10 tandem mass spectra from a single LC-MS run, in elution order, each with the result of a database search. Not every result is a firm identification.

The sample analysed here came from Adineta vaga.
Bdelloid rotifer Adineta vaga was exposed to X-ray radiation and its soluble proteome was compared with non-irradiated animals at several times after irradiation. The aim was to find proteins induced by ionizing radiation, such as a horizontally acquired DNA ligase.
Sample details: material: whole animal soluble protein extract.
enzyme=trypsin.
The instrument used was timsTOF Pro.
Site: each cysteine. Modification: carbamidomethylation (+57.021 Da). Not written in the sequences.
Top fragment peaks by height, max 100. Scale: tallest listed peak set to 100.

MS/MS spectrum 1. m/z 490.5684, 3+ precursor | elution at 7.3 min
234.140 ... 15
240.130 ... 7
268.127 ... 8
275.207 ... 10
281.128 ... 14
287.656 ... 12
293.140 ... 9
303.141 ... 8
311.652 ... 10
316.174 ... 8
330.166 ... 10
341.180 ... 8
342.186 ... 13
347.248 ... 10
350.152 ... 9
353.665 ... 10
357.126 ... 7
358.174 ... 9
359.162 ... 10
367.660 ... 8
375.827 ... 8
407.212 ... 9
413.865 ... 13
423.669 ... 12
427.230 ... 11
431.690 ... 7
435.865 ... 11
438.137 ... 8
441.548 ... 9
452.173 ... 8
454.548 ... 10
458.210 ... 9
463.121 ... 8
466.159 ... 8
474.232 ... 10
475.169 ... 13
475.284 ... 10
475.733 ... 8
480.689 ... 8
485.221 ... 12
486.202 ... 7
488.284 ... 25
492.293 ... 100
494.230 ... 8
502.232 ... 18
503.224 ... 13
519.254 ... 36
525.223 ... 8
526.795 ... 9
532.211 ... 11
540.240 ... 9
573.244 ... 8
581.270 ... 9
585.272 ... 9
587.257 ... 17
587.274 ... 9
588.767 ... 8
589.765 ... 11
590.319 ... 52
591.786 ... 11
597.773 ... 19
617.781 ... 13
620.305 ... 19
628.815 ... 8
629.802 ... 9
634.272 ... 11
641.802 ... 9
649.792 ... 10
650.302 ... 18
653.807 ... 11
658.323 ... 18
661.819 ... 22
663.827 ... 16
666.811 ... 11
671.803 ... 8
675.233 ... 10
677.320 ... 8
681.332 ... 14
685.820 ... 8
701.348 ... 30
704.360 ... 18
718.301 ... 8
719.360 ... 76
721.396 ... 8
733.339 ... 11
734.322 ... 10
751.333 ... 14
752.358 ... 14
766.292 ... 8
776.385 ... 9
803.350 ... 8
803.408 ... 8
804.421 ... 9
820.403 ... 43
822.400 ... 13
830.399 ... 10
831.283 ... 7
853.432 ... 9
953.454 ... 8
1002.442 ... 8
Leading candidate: no peptide assigned

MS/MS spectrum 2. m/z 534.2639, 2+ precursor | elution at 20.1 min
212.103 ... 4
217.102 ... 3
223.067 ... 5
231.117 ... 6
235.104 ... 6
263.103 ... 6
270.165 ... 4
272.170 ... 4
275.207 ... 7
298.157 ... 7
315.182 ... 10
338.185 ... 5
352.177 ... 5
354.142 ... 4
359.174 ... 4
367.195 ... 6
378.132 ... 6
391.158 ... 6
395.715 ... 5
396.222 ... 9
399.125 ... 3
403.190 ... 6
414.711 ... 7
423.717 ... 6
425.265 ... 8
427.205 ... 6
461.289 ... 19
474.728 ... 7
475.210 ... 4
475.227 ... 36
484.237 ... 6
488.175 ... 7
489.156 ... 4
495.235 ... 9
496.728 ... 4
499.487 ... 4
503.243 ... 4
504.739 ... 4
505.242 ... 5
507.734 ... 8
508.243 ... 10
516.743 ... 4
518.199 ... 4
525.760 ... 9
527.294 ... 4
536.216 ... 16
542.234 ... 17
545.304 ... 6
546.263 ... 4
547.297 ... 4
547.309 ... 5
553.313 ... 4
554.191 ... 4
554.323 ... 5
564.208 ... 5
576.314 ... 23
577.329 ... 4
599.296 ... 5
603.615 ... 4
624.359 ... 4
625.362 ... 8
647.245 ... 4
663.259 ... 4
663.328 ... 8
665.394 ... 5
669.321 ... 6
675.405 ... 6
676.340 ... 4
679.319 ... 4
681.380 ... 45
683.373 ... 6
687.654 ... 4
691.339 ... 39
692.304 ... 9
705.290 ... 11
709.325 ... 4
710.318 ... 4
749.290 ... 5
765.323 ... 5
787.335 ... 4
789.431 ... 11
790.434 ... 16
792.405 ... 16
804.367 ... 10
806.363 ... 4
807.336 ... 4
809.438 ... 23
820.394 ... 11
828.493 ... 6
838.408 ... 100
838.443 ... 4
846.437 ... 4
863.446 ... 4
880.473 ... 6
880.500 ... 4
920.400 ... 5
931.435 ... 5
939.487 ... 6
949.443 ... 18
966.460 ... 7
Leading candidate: TQFDDWKK (secure)
Formula: C49H70N12O15
Intensity explained: 34%
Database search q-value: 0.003
Labelled peaks:
212.103,b2-H2O+
275.207,y2+
359.174,b3-H2O+
378.132,internal FDD
391.158,internal QFD
461.289,y3+
474.728,y7-H2O++
475.227,y7-NH3++
564.208,internal FDDW
576.314,y4+
691.339,y5+
820.394,y6-H2O+
838.408,y6+
949.443,y7-NH3+
966.460,y7+

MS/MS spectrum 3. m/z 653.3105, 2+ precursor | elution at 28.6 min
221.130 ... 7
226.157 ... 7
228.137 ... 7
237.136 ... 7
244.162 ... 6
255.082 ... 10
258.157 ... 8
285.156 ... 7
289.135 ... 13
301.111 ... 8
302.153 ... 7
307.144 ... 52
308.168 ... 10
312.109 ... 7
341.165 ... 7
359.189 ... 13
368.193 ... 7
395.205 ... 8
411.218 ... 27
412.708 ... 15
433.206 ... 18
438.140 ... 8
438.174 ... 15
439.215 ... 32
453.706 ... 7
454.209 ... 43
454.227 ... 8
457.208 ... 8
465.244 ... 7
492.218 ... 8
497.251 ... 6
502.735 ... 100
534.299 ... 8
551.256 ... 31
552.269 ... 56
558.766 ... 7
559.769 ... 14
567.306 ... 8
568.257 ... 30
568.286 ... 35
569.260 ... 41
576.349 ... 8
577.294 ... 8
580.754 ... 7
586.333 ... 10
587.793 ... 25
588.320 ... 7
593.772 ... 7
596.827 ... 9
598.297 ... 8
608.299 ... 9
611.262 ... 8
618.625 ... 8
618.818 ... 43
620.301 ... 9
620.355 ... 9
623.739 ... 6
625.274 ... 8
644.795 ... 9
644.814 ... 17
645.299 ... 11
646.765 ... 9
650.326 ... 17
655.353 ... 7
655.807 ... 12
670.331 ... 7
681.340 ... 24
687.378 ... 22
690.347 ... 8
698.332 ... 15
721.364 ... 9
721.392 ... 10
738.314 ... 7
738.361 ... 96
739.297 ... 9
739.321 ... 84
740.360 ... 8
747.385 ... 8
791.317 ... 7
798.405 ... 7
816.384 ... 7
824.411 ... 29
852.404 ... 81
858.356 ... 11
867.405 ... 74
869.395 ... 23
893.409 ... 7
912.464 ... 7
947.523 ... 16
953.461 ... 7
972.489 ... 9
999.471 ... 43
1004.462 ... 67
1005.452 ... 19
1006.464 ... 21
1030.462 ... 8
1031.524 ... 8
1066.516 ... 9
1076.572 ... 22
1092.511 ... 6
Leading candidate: M[+15.9949]KYYHLFCK (outside chance)
Labelled peaks:
307.144,y2+
454.209,y3+
567.306,y4+
644.795,p-NH3++
645.299,p-NH3++ iso1
739.321,b5+
824.411,a6+
852.404,b6+
867.405,y6+
999.471,b7+
1030.462,y7+

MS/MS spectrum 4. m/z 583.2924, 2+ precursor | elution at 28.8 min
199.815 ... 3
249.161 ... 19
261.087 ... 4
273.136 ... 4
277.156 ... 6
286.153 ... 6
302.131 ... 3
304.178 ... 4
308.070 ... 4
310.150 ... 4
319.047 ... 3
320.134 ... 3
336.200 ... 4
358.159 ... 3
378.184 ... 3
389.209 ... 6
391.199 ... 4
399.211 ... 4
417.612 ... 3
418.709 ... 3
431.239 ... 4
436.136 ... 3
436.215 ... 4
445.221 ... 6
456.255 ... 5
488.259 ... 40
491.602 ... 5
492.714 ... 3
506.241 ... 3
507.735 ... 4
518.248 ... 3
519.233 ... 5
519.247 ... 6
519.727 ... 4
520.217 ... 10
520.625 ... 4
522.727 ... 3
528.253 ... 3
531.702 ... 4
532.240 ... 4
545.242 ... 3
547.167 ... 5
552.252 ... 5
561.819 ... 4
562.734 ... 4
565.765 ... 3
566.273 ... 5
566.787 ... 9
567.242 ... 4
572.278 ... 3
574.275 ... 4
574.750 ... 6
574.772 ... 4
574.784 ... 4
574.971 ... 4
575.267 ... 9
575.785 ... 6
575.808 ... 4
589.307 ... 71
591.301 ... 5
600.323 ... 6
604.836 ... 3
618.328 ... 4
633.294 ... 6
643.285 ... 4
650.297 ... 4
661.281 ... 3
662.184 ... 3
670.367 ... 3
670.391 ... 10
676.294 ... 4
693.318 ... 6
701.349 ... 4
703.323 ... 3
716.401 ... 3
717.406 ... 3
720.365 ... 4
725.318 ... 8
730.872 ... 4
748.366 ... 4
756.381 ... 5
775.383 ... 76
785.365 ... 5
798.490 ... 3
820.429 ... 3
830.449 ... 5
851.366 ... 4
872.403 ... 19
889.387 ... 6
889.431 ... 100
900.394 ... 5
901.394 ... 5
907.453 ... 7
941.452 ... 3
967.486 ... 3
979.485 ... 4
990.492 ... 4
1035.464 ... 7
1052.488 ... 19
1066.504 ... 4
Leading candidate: LYNWTGQQR (probable)
Formula: C52H76N16O15
Intensity explained: 51%
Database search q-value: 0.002
Labelled peaks:
249.161,a2+
277.156,b2+
286.153,y2-NH3+
391.199,b3+
431.239,y3+
436.215,y7-H2O++
445.221,y7++
488.259,y4+
572.278,y5-NH3+
589.307,y5+
775.383,y6+
872.403,y7-NH3+
889.431,y7+
1035.464,y8-NH3+
1052.488,y8+

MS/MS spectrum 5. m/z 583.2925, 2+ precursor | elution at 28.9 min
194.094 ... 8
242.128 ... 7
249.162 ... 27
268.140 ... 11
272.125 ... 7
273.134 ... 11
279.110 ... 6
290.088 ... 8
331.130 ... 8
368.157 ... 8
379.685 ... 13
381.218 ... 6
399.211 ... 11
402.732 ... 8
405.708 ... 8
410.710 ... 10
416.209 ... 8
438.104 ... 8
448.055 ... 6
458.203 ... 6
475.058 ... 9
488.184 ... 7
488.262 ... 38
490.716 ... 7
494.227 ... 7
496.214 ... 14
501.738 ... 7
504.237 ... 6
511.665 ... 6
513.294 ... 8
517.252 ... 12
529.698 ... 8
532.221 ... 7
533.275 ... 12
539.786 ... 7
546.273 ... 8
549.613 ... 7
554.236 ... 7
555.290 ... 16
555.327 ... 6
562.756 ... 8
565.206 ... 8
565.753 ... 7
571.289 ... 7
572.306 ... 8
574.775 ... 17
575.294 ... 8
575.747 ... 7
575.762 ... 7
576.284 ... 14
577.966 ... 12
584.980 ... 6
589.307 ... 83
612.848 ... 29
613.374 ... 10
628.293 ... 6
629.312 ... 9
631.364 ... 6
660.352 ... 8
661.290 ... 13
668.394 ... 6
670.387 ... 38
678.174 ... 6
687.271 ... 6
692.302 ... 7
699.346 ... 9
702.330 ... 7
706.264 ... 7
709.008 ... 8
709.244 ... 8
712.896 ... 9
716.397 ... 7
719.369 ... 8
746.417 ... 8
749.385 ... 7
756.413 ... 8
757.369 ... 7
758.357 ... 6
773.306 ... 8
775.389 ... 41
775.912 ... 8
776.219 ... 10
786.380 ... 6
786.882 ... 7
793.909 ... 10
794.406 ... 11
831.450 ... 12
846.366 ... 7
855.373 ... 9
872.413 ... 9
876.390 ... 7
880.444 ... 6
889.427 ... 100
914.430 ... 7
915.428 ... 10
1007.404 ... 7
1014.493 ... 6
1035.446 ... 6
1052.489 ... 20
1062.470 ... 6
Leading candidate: LYNWTGQQR (probable)
Formula: C52H76N16O15
Intensity explained: 35%
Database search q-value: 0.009
Labelled peaks:
249.162,a2+
379.685,y6-NH3++
488.262,y4+
571.289,y5-H2O+
574.775,p-NH3++
589.307,y5+
661.290,b5-NH3+
757.369,y6-H2O+
758.357,y6-NH3+
775.389,y6+
846.366,b7-NH3+
872.413,y7-NH3+
889.427,y7+
1035.446,y8-NH3+
1052.489,y8+

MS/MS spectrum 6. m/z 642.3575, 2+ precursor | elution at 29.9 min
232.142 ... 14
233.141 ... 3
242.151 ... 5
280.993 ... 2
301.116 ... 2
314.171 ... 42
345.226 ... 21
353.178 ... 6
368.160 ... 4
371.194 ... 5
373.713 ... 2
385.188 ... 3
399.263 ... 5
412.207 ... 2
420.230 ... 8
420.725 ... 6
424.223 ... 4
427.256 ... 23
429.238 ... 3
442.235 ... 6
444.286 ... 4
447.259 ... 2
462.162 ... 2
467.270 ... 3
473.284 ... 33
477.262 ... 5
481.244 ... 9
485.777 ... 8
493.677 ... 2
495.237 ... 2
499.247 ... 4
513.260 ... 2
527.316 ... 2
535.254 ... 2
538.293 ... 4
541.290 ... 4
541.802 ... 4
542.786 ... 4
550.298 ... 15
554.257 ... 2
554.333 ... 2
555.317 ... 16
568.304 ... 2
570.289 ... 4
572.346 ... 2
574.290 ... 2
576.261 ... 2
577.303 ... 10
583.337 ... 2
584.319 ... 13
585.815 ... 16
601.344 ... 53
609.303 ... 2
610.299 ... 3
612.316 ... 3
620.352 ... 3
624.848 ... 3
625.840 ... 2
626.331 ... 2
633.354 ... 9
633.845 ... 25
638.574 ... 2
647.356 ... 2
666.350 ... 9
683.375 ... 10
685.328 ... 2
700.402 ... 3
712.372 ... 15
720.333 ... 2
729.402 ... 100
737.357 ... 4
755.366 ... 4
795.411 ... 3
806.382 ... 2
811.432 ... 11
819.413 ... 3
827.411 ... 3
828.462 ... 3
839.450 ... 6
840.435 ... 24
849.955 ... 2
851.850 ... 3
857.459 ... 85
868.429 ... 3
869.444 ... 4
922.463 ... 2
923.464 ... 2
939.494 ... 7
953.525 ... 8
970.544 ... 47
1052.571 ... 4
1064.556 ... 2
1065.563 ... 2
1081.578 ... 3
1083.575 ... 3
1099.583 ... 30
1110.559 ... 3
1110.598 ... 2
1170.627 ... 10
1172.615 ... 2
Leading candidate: ALELQQKYYK (probable)
Formula: C60H94N14O17
Intensity explained: 65%
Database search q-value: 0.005
Labelled peaks:
242.151,internal LQ
314.171,b3+
371.194,internal ELQ
399.263,a4+
420.230,internal QKY
420.725,y6-NH3++
427.256,b4+
429.238,y6++
477.262,y7-NH3++
485.777,y7++
538.293,b5-NH3+
541.290,y8-H2O++
550.298,y8++
555.317,b5+
584.319,y4-NH3+
601.344,y4+
633.354,p-H2O++
633.845,p-NH3++
666.350,b6-NH3+
683.375,b6+
712.372,y5-NH3+
729.402,y5+
840.435,y6-NH3+
857.459,y6+
953.525,y7-NH3+
970.544,y7+
1081.578,y8-H2O+
1099.583,y8+

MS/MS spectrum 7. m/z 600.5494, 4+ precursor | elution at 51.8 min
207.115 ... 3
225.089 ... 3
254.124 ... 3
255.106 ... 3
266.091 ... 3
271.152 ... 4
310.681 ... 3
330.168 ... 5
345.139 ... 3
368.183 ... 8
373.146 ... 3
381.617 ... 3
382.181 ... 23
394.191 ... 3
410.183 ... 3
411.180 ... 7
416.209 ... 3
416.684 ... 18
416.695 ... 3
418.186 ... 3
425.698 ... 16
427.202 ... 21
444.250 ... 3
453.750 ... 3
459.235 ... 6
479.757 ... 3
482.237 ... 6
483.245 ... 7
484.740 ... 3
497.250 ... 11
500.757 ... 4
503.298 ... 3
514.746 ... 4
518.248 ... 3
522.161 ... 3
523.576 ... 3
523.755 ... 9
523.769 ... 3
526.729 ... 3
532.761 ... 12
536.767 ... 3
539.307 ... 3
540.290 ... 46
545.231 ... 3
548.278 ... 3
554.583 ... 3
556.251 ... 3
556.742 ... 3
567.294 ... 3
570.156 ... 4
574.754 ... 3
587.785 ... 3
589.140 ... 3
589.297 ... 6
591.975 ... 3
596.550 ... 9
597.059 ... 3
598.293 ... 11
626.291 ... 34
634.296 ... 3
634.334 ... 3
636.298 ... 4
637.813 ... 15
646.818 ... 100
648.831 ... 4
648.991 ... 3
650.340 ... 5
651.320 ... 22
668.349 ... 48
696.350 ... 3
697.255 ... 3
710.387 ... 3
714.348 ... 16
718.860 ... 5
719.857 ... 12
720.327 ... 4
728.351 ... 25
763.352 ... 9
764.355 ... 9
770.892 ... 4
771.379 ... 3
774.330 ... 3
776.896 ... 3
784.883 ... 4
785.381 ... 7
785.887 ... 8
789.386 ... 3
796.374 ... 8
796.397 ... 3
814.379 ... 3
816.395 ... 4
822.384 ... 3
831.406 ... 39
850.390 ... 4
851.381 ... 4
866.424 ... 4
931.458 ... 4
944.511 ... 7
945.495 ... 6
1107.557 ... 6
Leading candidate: unknown

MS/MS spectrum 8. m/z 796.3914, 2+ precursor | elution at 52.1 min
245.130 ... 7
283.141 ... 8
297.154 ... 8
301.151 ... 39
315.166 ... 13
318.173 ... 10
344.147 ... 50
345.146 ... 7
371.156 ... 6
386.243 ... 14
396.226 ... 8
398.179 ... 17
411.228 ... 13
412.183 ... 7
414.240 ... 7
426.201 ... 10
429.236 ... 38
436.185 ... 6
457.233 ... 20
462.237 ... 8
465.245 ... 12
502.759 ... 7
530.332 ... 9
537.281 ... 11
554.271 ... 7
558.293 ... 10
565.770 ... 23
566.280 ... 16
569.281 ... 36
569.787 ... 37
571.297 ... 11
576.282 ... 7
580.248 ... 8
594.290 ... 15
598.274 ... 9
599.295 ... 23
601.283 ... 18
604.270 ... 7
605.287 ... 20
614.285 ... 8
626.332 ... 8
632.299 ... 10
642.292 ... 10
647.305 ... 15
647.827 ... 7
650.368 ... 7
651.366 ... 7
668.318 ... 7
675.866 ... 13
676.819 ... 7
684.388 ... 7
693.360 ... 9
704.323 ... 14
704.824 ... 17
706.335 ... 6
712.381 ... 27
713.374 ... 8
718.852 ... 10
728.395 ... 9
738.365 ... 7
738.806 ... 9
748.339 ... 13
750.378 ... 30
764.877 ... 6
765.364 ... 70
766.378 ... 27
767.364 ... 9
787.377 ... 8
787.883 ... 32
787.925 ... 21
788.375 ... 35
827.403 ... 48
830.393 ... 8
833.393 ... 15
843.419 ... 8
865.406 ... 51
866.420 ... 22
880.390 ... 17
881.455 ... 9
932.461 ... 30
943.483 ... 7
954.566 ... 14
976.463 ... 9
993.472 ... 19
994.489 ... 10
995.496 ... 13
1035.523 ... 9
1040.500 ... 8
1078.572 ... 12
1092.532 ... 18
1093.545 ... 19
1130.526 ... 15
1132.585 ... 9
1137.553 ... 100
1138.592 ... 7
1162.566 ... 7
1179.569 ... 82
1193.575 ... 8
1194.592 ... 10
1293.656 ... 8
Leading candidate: not identified

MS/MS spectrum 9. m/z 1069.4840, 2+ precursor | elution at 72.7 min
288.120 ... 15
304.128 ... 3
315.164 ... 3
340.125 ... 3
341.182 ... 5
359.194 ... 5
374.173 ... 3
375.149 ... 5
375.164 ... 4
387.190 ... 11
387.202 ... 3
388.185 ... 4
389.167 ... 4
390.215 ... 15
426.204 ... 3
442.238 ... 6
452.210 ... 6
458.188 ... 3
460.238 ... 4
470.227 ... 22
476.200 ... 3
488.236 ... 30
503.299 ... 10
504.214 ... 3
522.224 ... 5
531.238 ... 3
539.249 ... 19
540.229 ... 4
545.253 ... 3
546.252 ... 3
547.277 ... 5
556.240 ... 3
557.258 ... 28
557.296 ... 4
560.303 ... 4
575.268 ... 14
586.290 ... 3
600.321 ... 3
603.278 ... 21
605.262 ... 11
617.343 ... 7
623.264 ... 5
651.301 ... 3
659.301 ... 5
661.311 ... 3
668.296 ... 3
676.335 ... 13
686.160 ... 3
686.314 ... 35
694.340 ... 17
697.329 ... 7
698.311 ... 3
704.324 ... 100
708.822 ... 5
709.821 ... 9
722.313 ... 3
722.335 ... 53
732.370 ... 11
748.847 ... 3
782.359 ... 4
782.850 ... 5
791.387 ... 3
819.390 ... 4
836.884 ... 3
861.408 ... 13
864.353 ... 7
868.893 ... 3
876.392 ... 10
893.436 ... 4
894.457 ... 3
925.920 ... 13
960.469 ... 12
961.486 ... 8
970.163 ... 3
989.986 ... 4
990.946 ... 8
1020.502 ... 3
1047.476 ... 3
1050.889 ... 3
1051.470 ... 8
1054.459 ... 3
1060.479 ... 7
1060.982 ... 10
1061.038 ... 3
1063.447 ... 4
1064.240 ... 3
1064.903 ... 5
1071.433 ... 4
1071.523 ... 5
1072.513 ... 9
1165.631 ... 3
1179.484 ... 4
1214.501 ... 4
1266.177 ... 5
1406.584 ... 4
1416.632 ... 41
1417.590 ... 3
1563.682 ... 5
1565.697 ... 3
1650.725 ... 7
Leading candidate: not identified

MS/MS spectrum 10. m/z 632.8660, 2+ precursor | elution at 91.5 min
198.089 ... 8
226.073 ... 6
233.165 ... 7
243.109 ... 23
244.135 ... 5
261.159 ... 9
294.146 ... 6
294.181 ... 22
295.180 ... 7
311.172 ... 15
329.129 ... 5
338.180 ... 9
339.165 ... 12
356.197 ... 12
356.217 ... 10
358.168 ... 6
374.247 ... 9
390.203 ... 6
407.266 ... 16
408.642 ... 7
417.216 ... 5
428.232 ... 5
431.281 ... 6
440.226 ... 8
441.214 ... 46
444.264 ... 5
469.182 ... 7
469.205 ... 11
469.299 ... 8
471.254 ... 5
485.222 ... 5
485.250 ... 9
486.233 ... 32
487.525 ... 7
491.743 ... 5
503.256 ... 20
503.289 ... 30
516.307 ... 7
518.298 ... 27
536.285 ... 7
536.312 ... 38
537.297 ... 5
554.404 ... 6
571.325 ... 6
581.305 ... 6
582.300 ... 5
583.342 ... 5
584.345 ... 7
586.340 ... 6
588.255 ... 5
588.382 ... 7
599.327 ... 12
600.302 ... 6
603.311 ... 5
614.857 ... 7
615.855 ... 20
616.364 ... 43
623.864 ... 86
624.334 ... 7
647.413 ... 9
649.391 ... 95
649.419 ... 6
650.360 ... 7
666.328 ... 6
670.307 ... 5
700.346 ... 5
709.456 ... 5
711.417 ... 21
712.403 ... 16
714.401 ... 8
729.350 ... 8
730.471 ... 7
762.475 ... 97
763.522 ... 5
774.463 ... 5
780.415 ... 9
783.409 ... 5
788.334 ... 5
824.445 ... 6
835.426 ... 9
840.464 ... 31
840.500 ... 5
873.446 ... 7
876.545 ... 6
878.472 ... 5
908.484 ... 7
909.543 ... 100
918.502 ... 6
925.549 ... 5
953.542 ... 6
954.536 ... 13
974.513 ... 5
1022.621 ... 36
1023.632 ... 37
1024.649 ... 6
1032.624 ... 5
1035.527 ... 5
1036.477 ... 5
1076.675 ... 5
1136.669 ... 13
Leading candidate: QNLFLLEIFK (secure)
Formula: C62H97N13O15
Intensity explained: 62%
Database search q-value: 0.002
Labelled peaks:
233.165,internal LF-CO
243.109,b2+
261.159,internal LF
294.181,y2+
338.180,b3-H2O+
339.165,b3-NH3+
356.197,b3+
356.217,internal LLE
390.203,internal EIF
407.266,y3+
469.299,internal LLEI
485.250,b4-H2O+
486.233,b4-NH3+
503.256,b4+
503.289,internal FLLE
518.298,y4-H2O+
536.312,y4+
599.327,b5-NH3+
623.864,p-H2O++
649.391,y5+
711.417,b6-H2O+
712.403,b6-NH3+
762.475,y6+
840.464,b7-H2O+
909.543,y7+
953.542,b8-H2O+
954.536,b8-NH3+
1022.621,y8+
1023.632,y8+ iso1
1136.669,y9+